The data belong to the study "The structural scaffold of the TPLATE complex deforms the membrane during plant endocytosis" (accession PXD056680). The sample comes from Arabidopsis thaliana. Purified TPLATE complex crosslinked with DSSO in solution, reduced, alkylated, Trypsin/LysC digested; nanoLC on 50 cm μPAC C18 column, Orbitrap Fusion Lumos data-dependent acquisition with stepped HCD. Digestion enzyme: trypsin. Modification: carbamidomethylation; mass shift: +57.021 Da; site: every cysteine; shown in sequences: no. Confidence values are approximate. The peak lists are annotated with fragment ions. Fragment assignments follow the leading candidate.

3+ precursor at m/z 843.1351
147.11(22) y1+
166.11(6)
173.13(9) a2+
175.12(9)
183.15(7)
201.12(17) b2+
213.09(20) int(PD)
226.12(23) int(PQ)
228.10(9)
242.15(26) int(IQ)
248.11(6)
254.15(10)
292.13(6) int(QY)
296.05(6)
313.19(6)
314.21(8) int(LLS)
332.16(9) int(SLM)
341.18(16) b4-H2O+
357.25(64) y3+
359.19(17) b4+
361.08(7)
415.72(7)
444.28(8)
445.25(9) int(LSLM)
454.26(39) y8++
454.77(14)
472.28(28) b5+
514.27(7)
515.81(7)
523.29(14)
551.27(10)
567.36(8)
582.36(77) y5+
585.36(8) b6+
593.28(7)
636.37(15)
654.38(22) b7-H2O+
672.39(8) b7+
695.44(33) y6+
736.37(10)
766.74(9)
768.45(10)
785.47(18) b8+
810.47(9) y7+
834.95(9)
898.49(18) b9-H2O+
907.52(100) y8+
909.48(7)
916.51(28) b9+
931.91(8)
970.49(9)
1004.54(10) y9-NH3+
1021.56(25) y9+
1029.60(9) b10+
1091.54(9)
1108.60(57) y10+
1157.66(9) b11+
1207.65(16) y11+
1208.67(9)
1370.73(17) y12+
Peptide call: ISGTLLSLMIQYVSNPDLPQPLK
ID confidence: 0.99
Calculated monoisotopic mass: 2526.3767 Da | Precursor mass error: +2.7 ppm | Matched intensity: 76% | Residues whose order the peaks leave open: I1-S2, G3-T4, P19-Q20, P21-L22